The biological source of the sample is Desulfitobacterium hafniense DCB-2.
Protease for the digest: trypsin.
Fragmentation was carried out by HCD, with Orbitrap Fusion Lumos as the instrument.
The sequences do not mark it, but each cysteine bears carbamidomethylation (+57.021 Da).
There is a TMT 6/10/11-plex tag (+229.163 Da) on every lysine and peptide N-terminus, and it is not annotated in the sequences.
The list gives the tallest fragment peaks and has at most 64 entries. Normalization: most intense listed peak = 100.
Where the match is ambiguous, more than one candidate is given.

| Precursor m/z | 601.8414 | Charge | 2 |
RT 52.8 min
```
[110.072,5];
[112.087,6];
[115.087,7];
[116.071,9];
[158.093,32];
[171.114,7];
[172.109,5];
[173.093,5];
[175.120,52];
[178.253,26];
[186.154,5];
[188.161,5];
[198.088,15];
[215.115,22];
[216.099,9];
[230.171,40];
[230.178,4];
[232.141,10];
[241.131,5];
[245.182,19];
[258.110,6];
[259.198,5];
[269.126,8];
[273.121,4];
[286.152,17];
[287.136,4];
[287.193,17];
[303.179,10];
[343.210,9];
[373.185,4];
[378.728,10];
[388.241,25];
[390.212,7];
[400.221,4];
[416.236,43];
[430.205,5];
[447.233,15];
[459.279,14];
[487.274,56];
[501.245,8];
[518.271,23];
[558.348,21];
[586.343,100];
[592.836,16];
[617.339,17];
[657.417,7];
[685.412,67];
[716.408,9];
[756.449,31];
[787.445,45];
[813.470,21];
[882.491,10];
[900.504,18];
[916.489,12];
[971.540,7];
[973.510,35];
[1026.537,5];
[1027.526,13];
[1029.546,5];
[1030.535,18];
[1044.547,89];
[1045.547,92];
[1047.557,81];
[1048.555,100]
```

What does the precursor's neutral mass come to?
The neutral mass is 1201.668 Da, from (m/z − 1.00728) × 2.

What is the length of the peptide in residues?
A total of 11 residues.

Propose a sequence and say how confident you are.
GEAVVAGSAGR (99%)

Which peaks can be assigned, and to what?
112.087 -> R-NH3 immonium, 158.093 -> y_1-NH3, 171.114 -> internal-AV, 175.120 -> y_1, 198.088 -> internal-AGS-H2O, 215.115 -> y_2-NH3, 216.099 -> internal-AGS, 230.171 -> intact tag, 232.141 -> y_2, 259.198 -> a_1, 273.121 -> internal-GSAG, 286.152 -> y_3-NH3, 287.136 -> internal-AGSA, 287.193 -> b_1, 303.179 -> y_3, 373.185 -> y_4-NH3, 388.241 -> a_2, 390.212 -> y_4, 416.236 -> b_2, 430.205 -> y_5-NH3, 447.233 -> y_5, 459.279 -> a_3, 487.274 -> b_3, 501.245 -> y_6-NH3, 518.271 -> y_6, 558.348 -> a_4, 586.343 -> b_4, 592.836 -> parent-H2O(2+), 617.339 -> y_7, 657.417 -> a_5, 685.412 -> b_5, 716.408 -> y_8, 756.449 -> b_6, 787.445 -> y_9, 813.470 -> b_7, 882.491 -> b_8-H2O, 900.504 -> b_8, 916.489 -> y_10, 971.540 -> b_9

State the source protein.
Copper ion binding protein (Dhaf_3726, B8FRI2), residues 39 to 49.

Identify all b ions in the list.
b1, b2, b3, b4, b5, b6, b7, b8 and b9.